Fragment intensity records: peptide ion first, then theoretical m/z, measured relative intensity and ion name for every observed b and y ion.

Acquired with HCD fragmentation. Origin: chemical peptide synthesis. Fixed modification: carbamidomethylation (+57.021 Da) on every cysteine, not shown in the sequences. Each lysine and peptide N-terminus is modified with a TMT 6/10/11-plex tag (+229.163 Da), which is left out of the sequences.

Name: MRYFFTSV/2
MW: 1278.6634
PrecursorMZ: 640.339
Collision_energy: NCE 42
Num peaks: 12
118.086 54 y1
205.118 100 y2
306.166 8 y3
361.211 38 b1
414.225 57 b4(2+)
487.760 38 b5(2+)
517.312 24 b2
538.283 30 b6(2+)
581.799 27 b7(2+)
680.375 16 b3
827.444 24 b4
974.512 14 b5

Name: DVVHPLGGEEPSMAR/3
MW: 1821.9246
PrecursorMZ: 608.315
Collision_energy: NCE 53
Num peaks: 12
175.119 15 y1
246.156 3 y2
340.700 2 b4(2+)
345.197 100 b1
377.197 1 y3
444.266 66 b2
464.229 1 y4
543.334 31 b3
561.281 10 y5
680.393 2 b4
690.324 1 y6
933.409 2 y9

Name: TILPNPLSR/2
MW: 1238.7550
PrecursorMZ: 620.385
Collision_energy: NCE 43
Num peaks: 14
175.119 70 y1
262.151 12 y2
331.218 73 b1
375.235 2 y3
444.302 75 b2
472.288 24 y4
557.386 100 b3
586.331 3 y5
654.439 2 b4
683.383 41 y6
768.482 59 b5
796.468 16 y7
865.534 1 b6
909.552 14 y8